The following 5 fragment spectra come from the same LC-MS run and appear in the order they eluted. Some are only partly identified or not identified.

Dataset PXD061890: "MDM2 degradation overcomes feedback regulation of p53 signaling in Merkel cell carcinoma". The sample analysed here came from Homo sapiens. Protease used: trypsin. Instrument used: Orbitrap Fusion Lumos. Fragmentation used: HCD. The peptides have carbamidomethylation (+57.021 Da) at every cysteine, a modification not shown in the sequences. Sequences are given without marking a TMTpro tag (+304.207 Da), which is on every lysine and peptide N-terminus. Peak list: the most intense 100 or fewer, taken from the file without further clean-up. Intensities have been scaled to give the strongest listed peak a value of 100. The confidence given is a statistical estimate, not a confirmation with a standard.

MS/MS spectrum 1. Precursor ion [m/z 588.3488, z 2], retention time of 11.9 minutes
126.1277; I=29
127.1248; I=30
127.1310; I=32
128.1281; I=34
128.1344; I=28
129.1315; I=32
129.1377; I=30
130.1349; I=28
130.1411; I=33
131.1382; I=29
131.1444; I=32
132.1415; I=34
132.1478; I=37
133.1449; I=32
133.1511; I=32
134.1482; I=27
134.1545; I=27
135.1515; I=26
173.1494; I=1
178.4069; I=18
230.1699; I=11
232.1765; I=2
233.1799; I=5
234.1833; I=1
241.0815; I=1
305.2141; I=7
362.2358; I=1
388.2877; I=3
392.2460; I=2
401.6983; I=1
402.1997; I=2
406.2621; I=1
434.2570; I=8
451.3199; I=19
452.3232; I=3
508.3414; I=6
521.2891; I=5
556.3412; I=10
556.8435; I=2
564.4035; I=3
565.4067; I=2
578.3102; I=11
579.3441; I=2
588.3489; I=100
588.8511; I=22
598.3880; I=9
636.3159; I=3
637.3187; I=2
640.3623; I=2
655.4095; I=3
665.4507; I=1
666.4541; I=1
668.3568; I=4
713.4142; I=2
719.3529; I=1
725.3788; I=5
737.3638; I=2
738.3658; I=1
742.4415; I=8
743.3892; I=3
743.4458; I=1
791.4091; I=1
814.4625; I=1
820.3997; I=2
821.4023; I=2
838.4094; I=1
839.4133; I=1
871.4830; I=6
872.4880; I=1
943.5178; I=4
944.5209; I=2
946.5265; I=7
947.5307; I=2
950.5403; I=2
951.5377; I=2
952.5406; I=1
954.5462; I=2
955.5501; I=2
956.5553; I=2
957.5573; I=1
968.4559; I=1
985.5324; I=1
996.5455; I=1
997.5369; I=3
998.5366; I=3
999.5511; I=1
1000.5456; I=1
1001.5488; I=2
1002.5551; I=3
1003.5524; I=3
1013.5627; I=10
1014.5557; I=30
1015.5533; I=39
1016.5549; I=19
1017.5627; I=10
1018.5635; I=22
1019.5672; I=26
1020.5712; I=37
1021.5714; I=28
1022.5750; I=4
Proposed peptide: not identified

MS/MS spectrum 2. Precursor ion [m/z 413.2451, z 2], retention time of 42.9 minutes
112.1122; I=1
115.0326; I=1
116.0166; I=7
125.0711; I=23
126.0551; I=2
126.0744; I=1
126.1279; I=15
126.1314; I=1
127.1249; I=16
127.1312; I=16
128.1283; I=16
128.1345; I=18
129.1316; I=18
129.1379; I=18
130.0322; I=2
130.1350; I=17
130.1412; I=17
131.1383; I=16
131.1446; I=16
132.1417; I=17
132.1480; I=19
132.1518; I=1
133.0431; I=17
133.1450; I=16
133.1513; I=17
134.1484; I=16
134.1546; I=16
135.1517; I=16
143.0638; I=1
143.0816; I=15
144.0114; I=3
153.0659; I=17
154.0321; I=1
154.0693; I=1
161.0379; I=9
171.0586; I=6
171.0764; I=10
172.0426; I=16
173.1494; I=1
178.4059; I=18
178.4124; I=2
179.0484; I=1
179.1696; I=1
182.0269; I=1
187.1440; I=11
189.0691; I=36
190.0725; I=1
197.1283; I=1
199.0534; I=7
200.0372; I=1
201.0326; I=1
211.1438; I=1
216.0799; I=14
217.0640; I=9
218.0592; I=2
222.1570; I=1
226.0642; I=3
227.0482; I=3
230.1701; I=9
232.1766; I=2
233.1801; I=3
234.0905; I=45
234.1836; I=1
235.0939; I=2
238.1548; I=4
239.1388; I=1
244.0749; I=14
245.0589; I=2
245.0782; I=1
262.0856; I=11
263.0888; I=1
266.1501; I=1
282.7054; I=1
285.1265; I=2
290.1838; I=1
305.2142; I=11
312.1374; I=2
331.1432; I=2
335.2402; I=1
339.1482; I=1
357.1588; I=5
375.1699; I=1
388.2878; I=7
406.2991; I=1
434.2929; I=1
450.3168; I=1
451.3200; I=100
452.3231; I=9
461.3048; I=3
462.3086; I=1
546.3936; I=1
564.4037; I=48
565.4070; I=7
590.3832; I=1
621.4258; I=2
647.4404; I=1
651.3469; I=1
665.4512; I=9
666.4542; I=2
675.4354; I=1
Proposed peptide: unidentified

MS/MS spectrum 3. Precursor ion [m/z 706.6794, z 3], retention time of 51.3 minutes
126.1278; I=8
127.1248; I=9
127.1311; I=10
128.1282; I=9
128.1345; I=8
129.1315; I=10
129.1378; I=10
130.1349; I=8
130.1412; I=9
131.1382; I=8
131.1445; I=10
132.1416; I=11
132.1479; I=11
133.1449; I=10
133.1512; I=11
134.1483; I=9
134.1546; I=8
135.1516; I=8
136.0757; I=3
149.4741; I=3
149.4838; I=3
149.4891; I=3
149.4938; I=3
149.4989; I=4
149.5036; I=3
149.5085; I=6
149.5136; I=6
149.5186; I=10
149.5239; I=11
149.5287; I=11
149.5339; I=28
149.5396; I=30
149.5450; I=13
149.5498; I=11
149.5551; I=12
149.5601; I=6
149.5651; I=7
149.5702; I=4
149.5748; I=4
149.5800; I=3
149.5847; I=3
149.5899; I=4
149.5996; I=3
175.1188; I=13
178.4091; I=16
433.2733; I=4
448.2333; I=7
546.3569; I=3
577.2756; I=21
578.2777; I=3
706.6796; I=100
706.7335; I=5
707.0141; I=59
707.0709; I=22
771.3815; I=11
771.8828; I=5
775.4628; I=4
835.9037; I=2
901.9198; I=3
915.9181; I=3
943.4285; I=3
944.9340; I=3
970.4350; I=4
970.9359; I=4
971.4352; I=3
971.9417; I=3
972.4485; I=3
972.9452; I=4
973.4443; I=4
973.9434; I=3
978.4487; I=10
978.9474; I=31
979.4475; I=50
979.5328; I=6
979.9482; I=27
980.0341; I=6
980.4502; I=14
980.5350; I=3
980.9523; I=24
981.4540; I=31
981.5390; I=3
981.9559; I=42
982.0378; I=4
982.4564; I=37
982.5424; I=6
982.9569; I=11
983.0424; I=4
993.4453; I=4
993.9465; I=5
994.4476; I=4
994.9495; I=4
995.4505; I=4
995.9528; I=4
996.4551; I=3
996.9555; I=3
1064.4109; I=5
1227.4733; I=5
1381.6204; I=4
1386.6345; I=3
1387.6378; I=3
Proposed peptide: unidentified

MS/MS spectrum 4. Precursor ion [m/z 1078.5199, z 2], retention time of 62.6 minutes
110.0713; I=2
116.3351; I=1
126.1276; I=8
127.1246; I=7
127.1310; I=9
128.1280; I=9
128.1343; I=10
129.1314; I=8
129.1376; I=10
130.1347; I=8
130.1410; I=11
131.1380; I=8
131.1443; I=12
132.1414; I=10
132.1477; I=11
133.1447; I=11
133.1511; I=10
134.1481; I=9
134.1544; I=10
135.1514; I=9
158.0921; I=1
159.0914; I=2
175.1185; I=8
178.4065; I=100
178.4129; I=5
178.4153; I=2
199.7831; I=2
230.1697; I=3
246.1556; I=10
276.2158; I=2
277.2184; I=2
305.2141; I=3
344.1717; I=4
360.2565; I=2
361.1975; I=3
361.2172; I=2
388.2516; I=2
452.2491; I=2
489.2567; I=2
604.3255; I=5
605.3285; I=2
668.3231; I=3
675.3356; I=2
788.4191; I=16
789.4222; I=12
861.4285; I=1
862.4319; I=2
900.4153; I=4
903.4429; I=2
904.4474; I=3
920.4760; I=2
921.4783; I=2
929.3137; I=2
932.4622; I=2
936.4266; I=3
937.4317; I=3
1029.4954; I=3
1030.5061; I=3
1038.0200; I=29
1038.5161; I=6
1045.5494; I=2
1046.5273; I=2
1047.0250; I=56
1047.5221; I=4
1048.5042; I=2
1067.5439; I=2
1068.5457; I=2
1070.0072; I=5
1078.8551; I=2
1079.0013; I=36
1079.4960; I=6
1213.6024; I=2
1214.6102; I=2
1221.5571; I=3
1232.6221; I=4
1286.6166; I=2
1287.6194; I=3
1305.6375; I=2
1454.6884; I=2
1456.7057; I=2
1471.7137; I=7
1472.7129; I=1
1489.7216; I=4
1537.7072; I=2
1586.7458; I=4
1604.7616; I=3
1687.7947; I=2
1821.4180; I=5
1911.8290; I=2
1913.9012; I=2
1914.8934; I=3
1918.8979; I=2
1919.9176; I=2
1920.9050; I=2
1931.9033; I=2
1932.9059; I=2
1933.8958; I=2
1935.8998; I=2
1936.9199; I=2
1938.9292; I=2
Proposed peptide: not identified

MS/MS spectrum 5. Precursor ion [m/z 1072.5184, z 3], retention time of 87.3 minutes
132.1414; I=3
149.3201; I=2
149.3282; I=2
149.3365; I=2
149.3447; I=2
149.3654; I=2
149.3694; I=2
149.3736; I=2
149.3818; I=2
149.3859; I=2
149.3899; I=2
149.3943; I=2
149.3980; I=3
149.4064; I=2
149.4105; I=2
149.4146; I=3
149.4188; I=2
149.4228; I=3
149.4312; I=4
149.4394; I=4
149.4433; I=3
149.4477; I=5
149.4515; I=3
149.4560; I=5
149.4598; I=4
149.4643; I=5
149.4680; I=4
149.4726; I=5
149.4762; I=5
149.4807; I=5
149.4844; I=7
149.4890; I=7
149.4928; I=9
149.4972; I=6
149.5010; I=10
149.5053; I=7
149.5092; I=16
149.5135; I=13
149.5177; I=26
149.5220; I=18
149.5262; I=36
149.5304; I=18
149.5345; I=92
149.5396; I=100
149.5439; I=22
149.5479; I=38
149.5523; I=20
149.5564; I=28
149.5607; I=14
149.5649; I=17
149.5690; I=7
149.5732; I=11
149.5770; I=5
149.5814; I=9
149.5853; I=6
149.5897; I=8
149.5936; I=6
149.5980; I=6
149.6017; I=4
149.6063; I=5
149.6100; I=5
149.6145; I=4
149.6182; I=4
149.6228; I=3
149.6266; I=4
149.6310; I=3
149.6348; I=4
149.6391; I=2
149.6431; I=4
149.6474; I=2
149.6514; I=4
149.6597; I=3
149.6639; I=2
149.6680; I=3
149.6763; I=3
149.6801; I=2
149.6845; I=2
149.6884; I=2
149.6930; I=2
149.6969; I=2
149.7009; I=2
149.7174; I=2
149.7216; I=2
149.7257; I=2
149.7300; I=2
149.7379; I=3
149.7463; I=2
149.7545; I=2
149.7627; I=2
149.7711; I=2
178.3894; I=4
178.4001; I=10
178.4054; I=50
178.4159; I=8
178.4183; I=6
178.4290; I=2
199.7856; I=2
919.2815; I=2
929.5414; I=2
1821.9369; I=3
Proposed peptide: unassigned